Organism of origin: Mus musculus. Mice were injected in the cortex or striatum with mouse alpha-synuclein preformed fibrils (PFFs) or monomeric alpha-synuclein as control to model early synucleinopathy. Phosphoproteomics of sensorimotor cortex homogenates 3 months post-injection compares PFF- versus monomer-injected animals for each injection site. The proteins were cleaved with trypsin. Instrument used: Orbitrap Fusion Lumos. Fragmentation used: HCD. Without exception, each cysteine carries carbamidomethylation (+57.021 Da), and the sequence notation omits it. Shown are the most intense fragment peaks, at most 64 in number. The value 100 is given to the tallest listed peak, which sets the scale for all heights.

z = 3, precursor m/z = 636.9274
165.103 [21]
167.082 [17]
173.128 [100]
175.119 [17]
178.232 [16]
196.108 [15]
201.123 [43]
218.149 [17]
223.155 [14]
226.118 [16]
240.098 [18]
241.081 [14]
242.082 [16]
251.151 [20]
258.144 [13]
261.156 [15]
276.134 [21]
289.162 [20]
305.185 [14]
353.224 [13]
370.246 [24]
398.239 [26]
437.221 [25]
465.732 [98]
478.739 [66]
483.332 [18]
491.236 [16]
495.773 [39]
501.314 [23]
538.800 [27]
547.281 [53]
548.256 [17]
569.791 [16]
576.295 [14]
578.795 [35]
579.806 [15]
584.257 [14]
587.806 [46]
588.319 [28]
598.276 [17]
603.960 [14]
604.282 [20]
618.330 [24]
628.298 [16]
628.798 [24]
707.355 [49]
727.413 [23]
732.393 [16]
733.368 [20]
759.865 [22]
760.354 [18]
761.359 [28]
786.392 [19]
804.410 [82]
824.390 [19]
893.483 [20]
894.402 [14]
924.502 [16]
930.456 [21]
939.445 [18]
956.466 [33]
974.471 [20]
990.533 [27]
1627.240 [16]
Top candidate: KAAVLS[+79.9663]DS[+79.9663]EDDAGNASAK - highly likely
Modifications: phosphorylation on S6 and phosphorylation on S8 | Chemical formula: C70H119N21O37P2 | Precursor mass error: +2.8 ppm | Share of listed intensity explained: 13% | Cleavages seen: 6 of 17 | From protein: Protein IWS1 homolog (Iws1, Q8C1D8) | Species: Mus musculus | Precursor neutral mass: 1907.760 Da | Order taken from the database: K1-V4, S6-D11, G13-A15, A17-K18
Peak labels: 201.123 = y2-NH3, 218.149 = y2, 305.185 = y3, 353.224 = b4-NH3, 370.246 = b4, 483.332 = b5, 547.281 = y6, 618.330 = y7